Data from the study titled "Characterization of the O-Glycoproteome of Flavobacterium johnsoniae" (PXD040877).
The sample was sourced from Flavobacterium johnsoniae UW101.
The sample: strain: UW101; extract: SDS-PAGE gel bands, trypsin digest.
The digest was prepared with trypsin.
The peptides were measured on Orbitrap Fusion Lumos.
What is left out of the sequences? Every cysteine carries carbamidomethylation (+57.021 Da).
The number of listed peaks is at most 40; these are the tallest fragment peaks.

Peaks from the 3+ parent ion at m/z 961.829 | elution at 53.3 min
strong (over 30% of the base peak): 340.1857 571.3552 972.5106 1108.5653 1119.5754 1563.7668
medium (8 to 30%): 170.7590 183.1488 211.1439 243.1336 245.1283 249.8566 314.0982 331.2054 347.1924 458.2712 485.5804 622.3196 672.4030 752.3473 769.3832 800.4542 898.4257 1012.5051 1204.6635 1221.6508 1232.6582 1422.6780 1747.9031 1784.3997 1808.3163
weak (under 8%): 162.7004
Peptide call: RSTLLTQGDFIESDVLPIEFFQAEK
Certainty: firm, 99%
Other possibilities: none in contention
Modified residues: none
Theoretical neutral mass: 2882.4702 Da
Share of listed intensity explained: 82%
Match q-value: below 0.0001
Protein: Two component, sigma54 specific, transcriptional regulator, Fis family (Fjoh_0638, A5FM99)
Position in protein: 374-398
Matched peaks: int. LP-CO = 183.15, int. LP = 211.14, int. IE = 243.13, int. PIE = 340.19, y3 = 347.19, b4 = 458.27, b5 = 571.36, y5 = 622.32, b6 = 672.40, y6 = 769.38, b7 = 800.45, y7 = 898.43, b9 = 972.51, y9 = 1108.57, b10 = 1119.58, a11 = 1204.66, y10 = 1221.65, b11 = 1232.66, b14 = 1563.77